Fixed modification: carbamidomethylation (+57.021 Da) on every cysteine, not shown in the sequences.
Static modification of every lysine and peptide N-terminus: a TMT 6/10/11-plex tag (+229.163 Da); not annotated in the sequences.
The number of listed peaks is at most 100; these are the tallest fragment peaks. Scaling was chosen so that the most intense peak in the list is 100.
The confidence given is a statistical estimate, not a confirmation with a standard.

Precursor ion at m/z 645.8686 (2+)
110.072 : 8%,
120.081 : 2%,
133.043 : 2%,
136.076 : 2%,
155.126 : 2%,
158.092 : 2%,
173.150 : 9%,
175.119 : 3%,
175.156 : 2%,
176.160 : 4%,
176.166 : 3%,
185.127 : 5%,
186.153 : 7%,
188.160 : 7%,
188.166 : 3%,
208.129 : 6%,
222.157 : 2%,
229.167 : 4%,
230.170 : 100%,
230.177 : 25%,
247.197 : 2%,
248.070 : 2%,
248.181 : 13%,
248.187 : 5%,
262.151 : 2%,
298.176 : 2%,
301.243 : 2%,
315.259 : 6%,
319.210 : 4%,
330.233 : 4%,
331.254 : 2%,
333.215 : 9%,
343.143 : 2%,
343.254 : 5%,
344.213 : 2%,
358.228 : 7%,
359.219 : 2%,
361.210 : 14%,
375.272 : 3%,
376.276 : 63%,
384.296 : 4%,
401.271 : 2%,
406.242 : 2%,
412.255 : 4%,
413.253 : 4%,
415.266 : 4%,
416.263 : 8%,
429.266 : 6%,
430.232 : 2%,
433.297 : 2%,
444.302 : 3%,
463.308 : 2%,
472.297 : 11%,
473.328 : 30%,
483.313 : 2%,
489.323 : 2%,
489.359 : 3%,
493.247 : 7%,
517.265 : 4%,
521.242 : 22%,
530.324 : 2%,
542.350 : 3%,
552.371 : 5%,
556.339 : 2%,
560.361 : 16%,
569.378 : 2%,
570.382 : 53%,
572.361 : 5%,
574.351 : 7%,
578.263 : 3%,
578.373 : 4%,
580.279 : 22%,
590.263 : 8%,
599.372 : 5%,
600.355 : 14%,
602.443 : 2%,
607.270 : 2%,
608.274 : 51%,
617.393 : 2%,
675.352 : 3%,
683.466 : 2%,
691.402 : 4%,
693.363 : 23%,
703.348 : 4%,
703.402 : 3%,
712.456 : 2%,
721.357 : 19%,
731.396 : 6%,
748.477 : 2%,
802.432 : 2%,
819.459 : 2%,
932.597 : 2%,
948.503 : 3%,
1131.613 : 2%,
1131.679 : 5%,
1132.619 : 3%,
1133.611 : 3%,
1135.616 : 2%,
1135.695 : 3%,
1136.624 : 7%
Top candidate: MCSIPPK
P(correct): 99%
Modifications: only the fixed ones | Chemical formula: C51[13C]8H101N11[15N]2O14S2 | Theoretical neutral mass: 1289.7241 Da | Intensity explained: 56% | Bonds covered: 6 of 6 | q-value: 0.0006 | Source protein: Calcium-regulated heat-stable protein 1 (CARHSP1, Q9Y2V2)
Assigned peaks: [(376.28, "y1"), (473.33, "y2"), (570.38, "y3"), (683.47, "y4"), (361.21, "b1"), (521.24, "b2"), (608.27, "b3"), (721.36, "b4"), (552.37, "y3-H2O"), (590.26, "b3-H2O"), (703.35, "b4-H2O"), (333.22, "a1"), (493.25, "a2"), (580.28, "a3"), (693.36, "a4"), (298.18, "int(SIP)"), (133.04, "immonium C(cam)"), (230.17, "cleaved tag")]

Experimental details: The sample material stems from Homo sapiens. Experimental condition: run type: fraction series; material: cells; fraction: 6. Proteolysis: trypsin. Instrument and fragmentation method: Q Exactive HF, HCD.